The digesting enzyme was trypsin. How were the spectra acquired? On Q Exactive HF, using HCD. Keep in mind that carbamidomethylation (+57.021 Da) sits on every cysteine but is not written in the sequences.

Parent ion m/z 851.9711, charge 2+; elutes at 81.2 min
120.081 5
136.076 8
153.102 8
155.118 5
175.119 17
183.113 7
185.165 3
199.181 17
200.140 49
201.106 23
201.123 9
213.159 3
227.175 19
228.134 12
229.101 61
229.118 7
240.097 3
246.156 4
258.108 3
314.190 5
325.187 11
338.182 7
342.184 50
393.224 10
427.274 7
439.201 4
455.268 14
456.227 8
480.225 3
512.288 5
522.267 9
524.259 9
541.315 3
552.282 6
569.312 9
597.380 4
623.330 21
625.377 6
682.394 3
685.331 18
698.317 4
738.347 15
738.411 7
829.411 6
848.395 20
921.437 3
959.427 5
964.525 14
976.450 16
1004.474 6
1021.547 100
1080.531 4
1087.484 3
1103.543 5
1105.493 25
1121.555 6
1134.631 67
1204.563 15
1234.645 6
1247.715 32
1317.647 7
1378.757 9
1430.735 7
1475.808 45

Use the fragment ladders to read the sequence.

The precursor sits at m/z 851.9711 with charge 2+, so the neutral mass is 1701.928 Da.

y series from the C-terminal end, starting value H2O + H+ (19.018):
y1 175.119: +156.101 = R
y2 338.182: +163.063 = Y
y3 524.259: +186.077 = W
y4 623.330: +99.071 = V
y 964.525: +341.195 = residues left unassigned
y 1021.547: +57.022 = G
y 1134.631: +113.084 = L/I
y 1247.715: +113.084 = L/I
y 1378.757: +131.042 = M
y 1475.808: +97.051 = P
Last y -> MH+ (whole peptide): 227.13 = maybe A + R, or L/I + N, or Q + V; order not shown

The b series goes from the N-terminus, and its starting value is a proton (1.007):
b2 228.134: +227.127 = maybe A + R, or L/I + N, or Q + V; order not shown
b3 325.187: +97.053 = P
b4 456.227: +131.040 = M
b5 569.312: +113.085 = L/I
b6 682.394: +113.082 = L/I

Partial sequence: <227.127>PMLLG<341.195>VWYR. L = Leu or Ile.

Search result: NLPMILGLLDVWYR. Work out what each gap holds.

NL accounts for the 227.127 gap (calc. 227.127).
LLD accounts for the 341.195 gap (calc. 341.195).
The peptide's calculated mass is 1701.928 Da.

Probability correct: 0.99
Peak assignments: y8+ 1021.55, y9+ 1134.63, int. PM 229.10, int. LPM 342.18, a2+ 200.14, y12+ 1475.81, y10+ 1247.72, int. PM-CO 201.11, y4+ 623.33, int. IL 227.18, int. IL-CO 199.18, y1+ 175.12, y7+ 964.53, int. LPMI 455.27, b2+ 228.13, b3+ 325.19, y3+ 524.26, y11+ 1378.76, b5+ 569.31, int. LD-CO 201.12, b4+ 456.23, immonium Y 136.08, y12++ 738.41, y2+ 338.18, int. LD 229.12, int. PMILGL 625.38, b5-NH3+ 552.28, int. PMILG 512.29, b4-NH3+ 439.20, b6+ 682.39, a5+ 541.32